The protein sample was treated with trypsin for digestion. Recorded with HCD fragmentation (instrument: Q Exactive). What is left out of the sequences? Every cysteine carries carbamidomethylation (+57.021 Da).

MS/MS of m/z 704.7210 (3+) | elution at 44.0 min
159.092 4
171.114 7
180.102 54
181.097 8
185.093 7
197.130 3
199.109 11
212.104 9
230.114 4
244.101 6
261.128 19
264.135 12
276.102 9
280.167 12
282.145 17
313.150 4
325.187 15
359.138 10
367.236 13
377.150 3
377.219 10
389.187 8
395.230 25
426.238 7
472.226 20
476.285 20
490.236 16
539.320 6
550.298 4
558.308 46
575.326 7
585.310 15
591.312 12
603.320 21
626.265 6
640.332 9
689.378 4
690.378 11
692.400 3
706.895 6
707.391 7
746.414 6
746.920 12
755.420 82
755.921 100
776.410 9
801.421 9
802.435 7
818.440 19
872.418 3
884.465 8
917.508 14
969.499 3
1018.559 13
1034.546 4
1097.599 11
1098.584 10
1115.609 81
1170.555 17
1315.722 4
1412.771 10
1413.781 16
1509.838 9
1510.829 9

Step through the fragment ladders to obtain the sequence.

The precursor m/z of 704.7210 at charge 3+ translates to a neutral mass of 2111.141 Da.

The y series goes from the C-terminus, and its starting value is water plus a proton (19.018):
y? 476.285: +457.267 = a gap that this step does not resolve
y? 591.312: +115.027 = D
y? 690.378: +99.066 = V
y? 818.440: +128.062 = Q
y? 917.508: +99.068 = V
y? 1018.559: +101.051 = T
y? 1115.609: +97.050 = P
y? 1315.722: +200.113 = possibly L/I + S, or T + V
y? 1412.771: +97.049 = P
y? 1509.838: +97.067 = P
Spacing between the final y ion and MH+: 602.31 = a gap that this step does not resolve

Start at 1.007 (a proton) and follow the b series from the N-terminus:
b2 261.128: +260.121 = possibly L/I + M(+15.99), or P + Y
b3 389.187: +128.059 = Q
b4 490.236: +101.049 = T
b5 603.320: +113.084 = L/I
b? 884.465: +281.145 = a gap that this step does not resolve

Between the cleavages of b 884.465 and y 1315.722, by the precursor mass: 87.03 = S
Between the cleavages of b 884.465 and y 1115.609, by the precursor mass: 113.08 = L/I

From these steps alone: {260.121}QTLPPSLPTVQVD{457.267}. Read L as L or I.

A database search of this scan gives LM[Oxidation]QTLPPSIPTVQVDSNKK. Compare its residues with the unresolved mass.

- LM[Oxidation]: calculated 260.119, observed 260.121
- SNKK: calculated 457.265, observed 457.267
The whole peptide comes to 2111.130 Da, against 2111.141 measured.

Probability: 0.99
Annotated peaks:
- internal PT-CO, 171.114
- internal PT-H2O, 181.097
- internal PS, 185.093
- b2-CH4SO, 197.130
- internal PT, 199.109
- internal QT-H2O, 212.104
- internal QT, 230.114
- b2, 261.128
- internal PPS-H2O, 264.135
- internal M[Oxidation]Q, 276.102
- internal PPS, 282.145
- b3-CH4SO, 325.187
- internal M[Oxidation]QT-H2O, 359.138
- internal M[Oxidation]QT, 377.150
- b3, 389.187
- internal LPPS, 395.230
- b4-CH4SO, 426.238
- b4-H2O, 472.226
- y4, 476.285
- b4, 490.236
- b5-CH4SO, 539.320
- y10++, 558.308
- a5, 575.326
- b5-H2O, 585.310
- y5, 591.312
- b5, 603.320
- internal PTVQVD, 640.332
- y6, 690.378
- y13++, 706.895
- y13++ iso1, 707.391
- y14-H2O++, 746.414
- y14++, 755.420
- y14++ iso1, 755.921
- y7-NH3, 801.421
- y7, 818.440
- b8, 884.465
- y8, 917.508
- y9, 1018.559
- y10-H2O, 1097.599
- y10-NH3, 1098.584
- y10, 1115.609
- y12, 1315.722
- y13, 1412.771
- y13 iso1, 1413.781
- y14, 1509.838
- y14 iso1, 1510.829